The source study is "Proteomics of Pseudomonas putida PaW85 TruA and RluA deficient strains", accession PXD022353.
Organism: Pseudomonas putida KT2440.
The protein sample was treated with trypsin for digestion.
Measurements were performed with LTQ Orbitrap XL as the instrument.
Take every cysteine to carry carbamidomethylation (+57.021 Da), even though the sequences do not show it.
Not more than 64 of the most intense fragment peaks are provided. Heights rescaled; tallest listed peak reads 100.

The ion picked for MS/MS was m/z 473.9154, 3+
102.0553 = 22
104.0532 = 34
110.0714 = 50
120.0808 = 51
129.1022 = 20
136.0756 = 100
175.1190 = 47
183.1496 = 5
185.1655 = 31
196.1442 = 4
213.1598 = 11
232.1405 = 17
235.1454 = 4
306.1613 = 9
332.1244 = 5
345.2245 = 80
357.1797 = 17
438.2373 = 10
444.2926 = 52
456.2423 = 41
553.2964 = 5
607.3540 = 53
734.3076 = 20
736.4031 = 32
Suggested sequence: QLDVPMEYVLGR [99%]
Elemental formula: C63H102N16O19S
Calculated mass: 1418.7228 Da
Precursor mass error: +1.1 ppm
Matched intensity: 77%
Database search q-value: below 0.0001
Residues whose order the peaks leave open: Q1-D3
Labelled peaks:
102.0553 = 22 = imm E
104.0532 = 34 = imm M
110.0714 = 50 = unassigned
120.0808 = 51 = unassigned
129.1022 = 20 = unassigned
136.0756 = 100 = imm Y
175.1190 = 47 = y1
183.1496 = 5 = unassigned
185.1655 = 31 = int(VL-CO)
196.1442 = 4 = unassigned
213.1598 = 11 = int(VL)
232.1405 = 17 = y2
235.1454 = 4 = unassigned
306.1613 = 9 = unassigned
332.1244 = 5 = unassigned
345.2245 = 80 = y3
357.1797 = 17 = b3
438.2373 = 10 = b4-H2O
444.2926 = 52 = y4
456.2423 = 41 = b4
553.2964 = 5 = b5
607.3540 = 53 = y5
734.3076 = 20 = unassigned
736.4031 = 32 = y6